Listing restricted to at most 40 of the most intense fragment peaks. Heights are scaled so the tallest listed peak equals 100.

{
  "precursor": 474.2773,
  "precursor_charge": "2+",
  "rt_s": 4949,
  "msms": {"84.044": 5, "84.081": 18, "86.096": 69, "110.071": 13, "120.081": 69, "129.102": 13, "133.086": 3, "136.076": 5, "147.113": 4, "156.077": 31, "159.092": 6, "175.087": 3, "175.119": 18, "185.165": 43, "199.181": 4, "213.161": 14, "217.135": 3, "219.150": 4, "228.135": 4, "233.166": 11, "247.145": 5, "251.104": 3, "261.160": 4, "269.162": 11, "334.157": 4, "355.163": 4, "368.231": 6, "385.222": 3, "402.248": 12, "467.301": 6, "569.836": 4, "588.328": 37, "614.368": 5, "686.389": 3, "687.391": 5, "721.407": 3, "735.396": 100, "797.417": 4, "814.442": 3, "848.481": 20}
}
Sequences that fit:
1. VLFWNLR [confident]
Modifications: none
Precursor mass error: +1.2 ppm
Backbone bonds with an ion: 5 of 6
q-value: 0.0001
Protein's organism: Toxoplasma gondii
Precursor neutral mass: 946.540 Da
Fragment annotation: [(175.119, "y1"), (402.248, "y3"), (588.328, "y4"), (735.396, "y5"), (848.481, "y6"), (213.161, "b2"), (385.222, "y3-NH3"), (185.165, "a2"), (228.135, "NL internal"), (233.166, "LF-CO internal"), (261.160, "LF internal"), (334.157, "FW internal"), (86.096, "immonium L/I"), (120.081, "immonium F"), (159.092, "immonium W")]

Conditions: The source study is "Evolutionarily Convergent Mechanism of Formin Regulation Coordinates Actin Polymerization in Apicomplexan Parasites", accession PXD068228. The sample analysed here came from Toxoplasma gondii ME49. Conditions of this sample: strain: ME49; extract: in-gel tryptic digest. Digest: trypsin. Recorded on Orbitrap Eclipse.